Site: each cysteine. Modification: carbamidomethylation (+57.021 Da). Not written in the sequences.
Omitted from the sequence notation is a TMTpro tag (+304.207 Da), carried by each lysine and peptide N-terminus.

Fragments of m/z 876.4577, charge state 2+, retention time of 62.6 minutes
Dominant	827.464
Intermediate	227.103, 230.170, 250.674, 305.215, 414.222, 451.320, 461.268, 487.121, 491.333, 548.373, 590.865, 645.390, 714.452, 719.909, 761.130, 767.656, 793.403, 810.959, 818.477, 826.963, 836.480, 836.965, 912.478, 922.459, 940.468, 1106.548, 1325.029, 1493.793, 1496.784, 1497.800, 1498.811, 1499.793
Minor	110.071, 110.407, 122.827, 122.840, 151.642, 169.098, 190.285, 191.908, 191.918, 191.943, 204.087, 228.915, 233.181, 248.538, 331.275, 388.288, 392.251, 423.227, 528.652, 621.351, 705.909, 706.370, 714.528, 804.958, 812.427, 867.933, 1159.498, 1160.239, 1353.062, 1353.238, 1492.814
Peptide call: GTENSFPS[Phospho]PK - 90%
Monoisotopic mass: 1750.8788 Da
Error: +12.6 ppm
Observed mass: 1750.901 Da
Stretches of unproven order: G1-N4, P7-S8
Peak annotations: 305.215 -> intact tag, 451.320 -> y1, 548.373 -> y2, 706.370 -> b4, 714.452 -> y4-H3PO4, 793.403 -> b5, 812.427 -> y4, 827.464 -> p-H3PO4++, 867.933 -> p-NH3++, 912.478 -> a6, 922.459 -> b6-H2O, 940.468 -> b6, 1106.548 -> b8-H3PO4

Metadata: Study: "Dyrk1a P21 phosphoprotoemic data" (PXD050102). Species: Mus musculus. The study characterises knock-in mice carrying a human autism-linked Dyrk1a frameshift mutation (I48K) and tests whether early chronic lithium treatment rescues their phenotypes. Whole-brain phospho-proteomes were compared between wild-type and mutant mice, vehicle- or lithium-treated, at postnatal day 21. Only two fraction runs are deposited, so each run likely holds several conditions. Recorded for this sample: material: whole brain; time: postnatal day 21; extract: phosphopeptide immunoaffinity enrichment. Digested with trypsin. Run on Orbitrap Fusion, fragmented with HCD.